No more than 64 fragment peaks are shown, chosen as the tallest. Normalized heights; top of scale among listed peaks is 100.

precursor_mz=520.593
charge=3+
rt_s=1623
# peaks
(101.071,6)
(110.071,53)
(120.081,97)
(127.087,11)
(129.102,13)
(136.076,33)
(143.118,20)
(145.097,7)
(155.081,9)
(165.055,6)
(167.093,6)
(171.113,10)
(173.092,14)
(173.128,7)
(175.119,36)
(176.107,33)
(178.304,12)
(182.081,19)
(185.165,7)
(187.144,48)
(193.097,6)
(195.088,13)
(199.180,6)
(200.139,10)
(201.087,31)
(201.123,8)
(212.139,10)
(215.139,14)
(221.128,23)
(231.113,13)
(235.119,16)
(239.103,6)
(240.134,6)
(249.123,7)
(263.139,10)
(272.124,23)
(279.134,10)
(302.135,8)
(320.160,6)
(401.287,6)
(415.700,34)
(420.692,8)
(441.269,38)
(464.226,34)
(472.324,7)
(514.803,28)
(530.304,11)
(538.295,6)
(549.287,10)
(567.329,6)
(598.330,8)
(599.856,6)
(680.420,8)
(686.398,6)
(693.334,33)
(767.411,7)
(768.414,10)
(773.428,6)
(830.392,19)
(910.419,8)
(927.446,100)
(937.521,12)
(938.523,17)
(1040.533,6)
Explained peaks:
175.119,y1 +R
530.304,y5
693.334,y6 +M(diox)
830.392,y7 +H
415.700,y7 2+
927.446,y8 +P
464.226,y8 2+
1040.533,y9 +L
249.123,b2 +FT
320.160,b3 +A
910.419,y8-NH3
231.113,b2-H2O
221.128,a2
143.118,int(LG-CO)
145.097,int(TA-CO)
155.081,int(TA-H2O)
171.113,int(LG)
173.092,int(TA)
201.087,int(AE)
235.119,int(PH)
272.124,int(AEA)
302.135,int(TAE)
110.071,Imm-H
120.081,Imm-F
Top hit: FTAEALPHM(diox)ANLGR [90%]
Modified residues: dioxidation on M9
Theoretical neutral mass: 1558.7562 Da
Explained intensity: 56%
Bond coverage: 8 of 13
Residues whose order the peaks leave open: F1-T2, E4-A5, A10-G13

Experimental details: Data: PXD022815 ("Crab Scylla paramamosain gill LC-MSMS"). The sample was taken from Scylla paramamosain. Proteolysis: trypsin. The measurements used Orbitrap Fusion Lumos as the mass spectrometer and HCD for fragmentation.